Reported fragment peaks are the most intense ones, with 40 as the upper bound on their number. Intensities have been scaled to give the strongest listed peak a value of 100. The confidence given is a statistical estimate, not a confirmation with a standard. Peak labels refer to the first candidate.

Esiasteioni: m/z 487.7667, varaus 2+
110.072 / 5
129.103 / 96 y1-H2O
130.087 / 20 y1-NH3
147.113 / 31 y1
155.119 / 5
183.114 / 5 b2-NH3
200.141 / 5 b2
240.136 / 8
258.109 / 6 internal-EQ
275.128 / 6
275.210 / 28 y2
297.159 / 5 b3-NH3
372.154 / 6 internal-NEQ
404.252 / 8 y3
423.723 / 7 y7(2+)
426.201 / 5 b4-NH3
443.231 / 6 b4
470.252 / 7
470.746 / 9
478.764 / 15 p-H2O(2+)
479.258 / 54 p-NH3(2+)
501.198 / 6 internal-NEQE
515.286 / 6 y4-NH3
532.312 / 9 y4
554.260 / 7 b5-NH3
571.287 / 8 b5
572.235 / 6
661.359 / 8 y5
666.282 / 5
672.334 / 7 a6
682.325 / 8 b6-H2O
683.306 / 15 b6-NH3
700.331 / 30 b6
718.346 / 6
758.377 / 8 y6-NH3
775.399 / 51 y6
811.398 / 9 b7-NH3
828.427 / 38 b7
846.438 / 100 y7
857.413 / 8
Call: KANEQEKK
P(correct): 99%
Modifications: none
Formula: C40H71N13O15
Calculated monoisotopic mass: 973.5193 Da
Explained intensity: 90%
Cleavages seen: 7 of 7
Protein match: Villin-1 (VIL1, P09327)
Protein's organism: Homo sapiens
Order not shown by the fragments: none

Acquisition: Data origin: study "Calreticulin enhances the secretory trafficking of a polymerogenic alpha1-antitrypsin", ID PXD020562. Species sampled: Homo sapiens. Experimental condition: strain: Huh7.5; material: hepatoma cells; treatment: transfected with eYFP-ATZ; extract: GFP-Trap pull-down of eYFP-ATZ. Proteins were digested with trypsin. Fragmentation method: HCD.